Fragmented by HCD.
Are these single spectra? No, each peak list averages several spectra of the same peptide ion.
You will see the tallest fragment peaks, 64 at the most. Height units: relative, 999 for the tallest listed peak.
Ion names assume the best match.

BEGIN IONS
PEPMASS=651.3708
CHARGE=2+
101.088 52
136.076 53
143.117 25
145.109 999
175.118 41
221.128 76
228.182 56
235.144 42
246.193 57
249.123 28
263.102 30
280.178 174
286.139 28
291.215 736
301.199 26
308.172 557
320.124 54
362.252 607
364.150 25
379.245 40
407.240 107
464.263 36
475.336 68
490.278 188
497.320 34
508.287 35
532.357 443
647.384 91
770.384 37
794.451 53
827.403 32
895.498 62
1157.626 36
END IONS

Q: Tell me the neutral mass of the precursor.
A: Evaluating 2 × (m/z − 1.00728) gives 1300.727 Da.

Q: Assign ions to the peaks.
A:
- y1+, 291.215
- y2+, 362.252
- y3+, 475.336
- y4+, 532.357
- y5+, 647.384
- y6+, 794.451
- y7+, 895.498
- b1+, 308.172
- b2+, 407.240
- b3+, 508.287
- b5+, 770.384
- b6+, 827.403
- b3-H2O+, 490.278
- a1+, 280.178
- a2+, 379.245
- int. TF-CO, 221.128
- int. TF, 249.123
- int. FD, 263.102
- int. DGL, 286.139
- int. FDG, 320.124
- int. TFD, 364.150
- immonium Y, 136.076
- cleaved tag, 145.109

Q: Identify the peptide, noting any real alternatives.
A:
#1 [iTRAQ4plex]-YVTFDGLAK[iTRAQ4plex] (very strong)